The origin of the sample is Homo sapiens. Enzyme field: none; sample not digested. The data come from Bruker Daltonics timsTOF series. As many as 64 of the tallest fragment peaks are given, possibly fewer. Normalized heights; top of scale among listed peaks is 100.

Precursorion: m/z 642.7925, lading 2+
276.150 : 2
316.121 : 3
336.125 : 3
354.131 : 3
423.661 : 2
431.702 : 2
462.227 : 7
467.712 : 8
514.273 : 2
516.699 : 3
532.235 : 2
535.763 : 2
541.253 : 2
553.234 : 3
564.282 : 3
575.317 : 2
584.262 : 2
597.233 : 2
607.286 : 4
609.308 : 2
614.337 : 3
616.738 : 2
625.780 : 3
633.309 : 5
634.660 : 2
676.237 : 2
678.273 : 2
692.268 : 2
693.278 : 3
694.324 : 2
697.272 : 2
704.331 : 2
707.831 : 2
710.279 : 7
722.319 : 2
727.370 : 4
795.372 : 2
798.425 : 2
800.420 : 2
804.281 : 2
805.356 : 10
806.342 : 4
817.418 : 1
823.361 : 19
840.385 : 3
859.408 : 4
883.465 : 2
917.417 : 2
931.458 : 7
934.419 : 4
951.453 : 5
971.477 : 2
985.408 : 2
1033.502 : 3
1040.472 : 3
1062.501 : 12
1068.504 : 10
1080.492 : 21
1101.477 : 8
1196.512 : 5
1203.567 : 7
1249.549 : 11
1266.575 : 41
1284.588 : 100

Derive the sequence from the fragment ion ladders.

Precursor m/z 642.7925, charge 2+, neutral mass 1283.570 Da.

Start at 19.018 (water plus a proton) and follow the y series from the C-terminus:
y 462.227: +443.209 = unidentified residues
y 575.317: +113.090 = L/I
y 817.418: +242.101 = perhaps N + Q (order unknown)
y 931.458: +114.040 = N
y 1068.504: +137.046 = H
Last y ion to whole peptide (MH+): 216.07 = perhaps C + L/I, or D + T, or E + S (order unknown)

b series (read from the N-terminus; start 1.007, a proton):
b 354.131: +353.124 = unidentified residues
b 710.279: +356.148 = unidentified residues
b 823.361: +113.082 = L/I
b 951.453: +128.092 = K
b 1080.492: +129.039 = E
How far from the last b ion to MH+ minus water? 186.08 = W

Reading, N- to C-terminus: <gap 216.07>HN<gap 242.101>LKEW (unresolved stretches are given as masses). Mass does not tell L from I, so L stands for either.

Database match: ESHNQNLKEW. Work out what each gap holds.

ES weighs 216.075, for the gap of 216.07.
QN weighs 242.102, for the gap of 242.101.
Its calculated mass is 1283.589 Da, and the precursor gives 1283.570.

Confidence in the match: 99%
Explained peaks: y2-H2O+ = 316.121, b3-H2O+ = 336.125, b3+ = 354.131, y3+ = 462.227, b8-NH3++ = 467.712, b9-NH3++ = 532.235, y4+ = 575.317, b6-H2O+ = 692.268, b6+ = 710.279, a7+ = 795.372, b7-H2O+ = 805.356, b7-NH3+ = 806.342, y6+ = 817.418, b7+ = 823.361, y7+ = 931.458, b8-NH3+ = 934.419, b8+ = 951.453, b9-H2O+ = 1062.501, y8+ = 1068.504, b9+ = 1080.492, prec+ = 1284.588